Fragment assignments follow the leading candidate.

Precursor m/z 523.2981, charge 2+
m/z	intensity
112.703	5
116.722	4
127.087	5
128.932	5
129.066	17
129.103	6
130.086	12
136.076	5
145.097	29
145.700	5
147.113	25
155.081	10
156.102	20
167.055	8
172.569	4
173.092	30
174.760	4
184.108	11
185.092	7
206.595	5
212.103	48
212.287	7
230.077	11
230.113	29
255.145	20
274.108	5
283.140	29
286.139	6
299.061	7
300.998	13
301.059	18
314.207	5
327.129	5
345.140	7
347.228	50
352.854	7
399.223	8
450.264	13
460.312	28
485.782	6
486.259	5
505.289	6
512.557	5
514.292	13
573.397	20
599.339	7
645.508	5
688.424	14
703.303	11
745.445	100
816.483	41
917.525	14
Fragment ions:
* 147.113 = y1
* 347.228 = y2
* 460.312 = y3
* 573.397 = y4
* 688.424 = y5
* 745.445 = y6
* 816.483 = y7
* 917.525 = y8
* 129.066 = b2
* 230.113 = b3
* 129.103 = y1-H2O
* 130.086 = y1-NH3
* 450.264 = y8-H2O++
* 485.782 = y9-H2O++
* 212.103 = b3-H2O
* 283.140 = b4-H2O
* 514.292 = p-H2O++
* 145.097 = AT-CO internal
* 155.081 = AT-H2O internal
* 173.092 = AT internal
* 286.139 = GDI internal
* 314.207 = IK(lac) internal
* 345.140 = TAGD internal
* 399.223 = GDII internal
Best candidate: GATAGDIIK(lac)K
Confidence in the match: 90%
Alternatives: -
Mods: lactylation on K9 | Monoisotopic mass: 1044.5815 Da | Matched intensity: 72% | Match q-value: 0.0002 | Protein match: Phosphate carrier protein, mitochondrial (LOC113211872, A0A6J1SZC1) | Position in protein: 290-299 | Measured neutral mass: 1044.582 Da

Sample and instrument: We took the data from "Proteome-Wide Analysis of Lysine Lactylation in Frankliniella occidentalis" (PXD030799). The biological source of the sample is Frankliniella sp. BIOUG14947-G11. Conditions of this sample: material: whole insect; extract: anti-lactyllysine immunoaffinity enrichment. The proteins were cleaved with trypsin. Recorded with HCD fragmentation (instrument: Q Exactive HF).